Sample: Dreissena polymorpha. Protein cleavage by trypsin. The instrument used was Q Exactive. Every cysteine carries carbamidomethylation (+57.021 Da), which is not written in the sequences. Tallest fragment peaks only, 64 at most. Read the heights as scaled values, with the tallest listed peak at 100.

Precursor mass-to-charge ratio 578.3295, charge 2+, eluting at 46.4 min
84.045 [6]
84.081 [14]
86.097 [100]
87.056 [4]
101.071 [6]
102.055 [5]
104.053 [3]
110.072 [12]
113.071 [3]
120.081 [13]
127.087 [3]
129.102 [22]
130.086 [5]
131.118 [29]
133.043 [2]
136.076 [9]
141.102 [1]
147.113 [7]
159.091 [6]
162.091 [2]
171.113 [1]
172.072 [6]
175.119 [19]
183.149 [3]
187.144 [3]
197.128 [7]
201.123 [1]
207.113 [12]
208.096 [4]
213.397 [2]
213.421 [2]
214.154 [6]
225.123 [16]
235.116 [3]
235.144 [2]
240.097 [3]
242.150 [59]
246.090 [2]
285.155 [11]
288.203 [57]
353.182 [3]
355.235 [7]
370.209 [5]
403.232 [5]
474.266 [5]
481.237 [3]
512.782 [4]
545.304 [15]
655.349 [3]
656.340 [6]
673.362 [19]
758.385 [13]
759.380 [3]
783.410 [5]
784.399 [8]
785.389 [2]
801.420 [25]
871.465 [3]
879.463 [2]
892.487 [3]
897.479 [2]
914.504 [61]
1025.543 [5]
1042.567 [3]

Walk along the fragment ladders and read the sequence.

Precursor record: m/z 578.3295 | charge 2+ | neutral mass 1154.644 Da.

y ladder as read from the C-terminus, with water plus a proton (19.018) as the base:
y1 175.119: +156.101 = R
y2 288.203: +113.084 = L/I
y3 403.232: +115.029 = D
y4 474.266: +71.034 = A
y5 545.304: +71.038 = A
y6 673.362: +128.058 = Q
y7 801.420: +128.058 = Q
y8 914.504: +113.084 = L/I
y9 1042.567: +128.063 = Q
From the last y ion up to MH+: 113.08 = L/I

b ions: N-terminus first, starting mass one proton (1.007):
b2 242.150: +241.143 = a gap that may be L/I + Q (this step gives no order)
b3 355.235: +113.085 = L/I

Answer: the peptide is IQLQQAADLR, with calculated mass 1154.641 Da. The steps do not tell L from I, so the letters chosen there are not shown by the ladders.

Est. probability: 99%
Peak annotations:
mz,ion
84.045,imm(Q-NH3)
86.097,imm(L/I)
101.071,imm(Q)
175.119,y1
214.154,a2
225.123,b2-NH3
242.150,b2
288.203,y2
355.235,b3
370.209,int QLQ
403.232,y3
474.266,y4
512.782,y9-H2O(2+)
545.304,y5
655.349,y6-H2O
656.340,y6-NH3
673.362,y6
783.410,y7-H2O
784.399,y7-NH3
801.420,y7
897.479,y8-NH3
914.504,y8
1025.543,y9-NH3
1042.567,y9